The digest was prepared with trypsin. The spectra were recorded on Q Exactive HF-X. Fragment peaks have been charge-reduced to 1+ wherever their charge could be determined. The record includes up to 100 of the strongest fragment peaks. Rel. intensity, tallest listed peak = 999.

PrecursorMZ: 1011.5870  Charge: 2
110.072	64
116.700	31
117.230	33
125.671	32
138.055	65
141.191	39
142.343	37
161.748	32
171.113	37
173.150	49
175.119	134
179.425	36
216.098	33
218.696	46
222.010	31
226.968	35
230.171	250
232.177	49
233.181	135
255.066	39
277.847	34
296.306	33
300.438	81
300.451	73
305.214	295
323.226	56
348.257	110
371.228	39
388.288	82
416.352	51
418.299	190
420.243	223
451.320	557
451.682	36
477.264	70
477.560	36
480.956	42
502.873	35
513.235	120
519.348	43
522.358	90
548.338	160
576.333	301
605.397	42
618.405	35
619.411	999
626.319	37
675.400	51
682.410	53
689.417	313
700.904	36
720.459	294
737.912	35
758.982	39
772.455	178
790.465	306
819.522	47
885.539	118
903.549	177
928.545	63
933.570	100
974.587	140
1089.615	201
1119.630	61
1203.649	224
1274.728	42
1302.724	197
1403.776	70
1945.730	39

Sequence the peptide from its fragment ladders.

In neutral form, the 2+ precursor at m/z 1011.5870 has a mass of 2021.159 Da.

y ladder (C-terminus first), start = water + proton (19.018):
y1 451.320: +432.302 = K(+304.21)
y2 522.358: +71.038 = A
y3 619.411: +97.053 = P
y4 720.459: +101.048 = T
y5 819.522: +99.063 = V
y6 933.570: +114.048 = N
y 1119.630: +186.060 = possibly W, or A + D, or E + G
MH+ minus the last y ion: 902.54 = a gap (residues unknown)

We read the b series from the N-terminus, starting from a proton (1.007):
b1 420.243: +419.236 = D with the terminal +304.21
b2 477.264: +57.021 = G
b3 576.333: +99.069 = V
b4 689.417: +113.084 = L/I
b5 790.465: +101.048 = T
b6 903.549: +113.084 = L/I
b7 974.587: +71.038 = A
b8 1089.615: +115.028 = perhaps D
b9 1203.649: +114.034 = N
b10 1302.724: +99.075 = V
b11 1403.776: +101.052 = T
From the final b ion to the whole peptide (MH+ minus water): 600.38 = a gap (residues unknown)

These singly charged ions give only part of the sequence: (tmtpro)-DGVLTLA[115.028]NVTPAK(tmtpro). Any L could be I.

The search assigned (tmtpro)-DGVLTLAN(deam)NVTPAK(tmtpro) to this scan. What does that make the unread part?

115.028: N(deam), 115.027 by calculation
Peptide mass: 2021.165 Da (calculated).

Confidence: 0.99
Fragment ions: 305.214: whole tag, 371.228: GVLT internal, 420.243: b1, 451.320: y1, 477.264: b2, 522.358: y2, 548.338: a3, 576.333: b3, 619.411: y3, 689.417: b4, 720.459: y4, 772.455: b5-H2O, 790.465: b5, 819.522: y5, 885.539: b6-H2O, 903.549: b6, 933.570: y6, 974.587: b7, 1089.615: b8, 1119.630: y8, 1203.649: b9, 1274.728: a10, 1302.724: b10, 1403.776: b11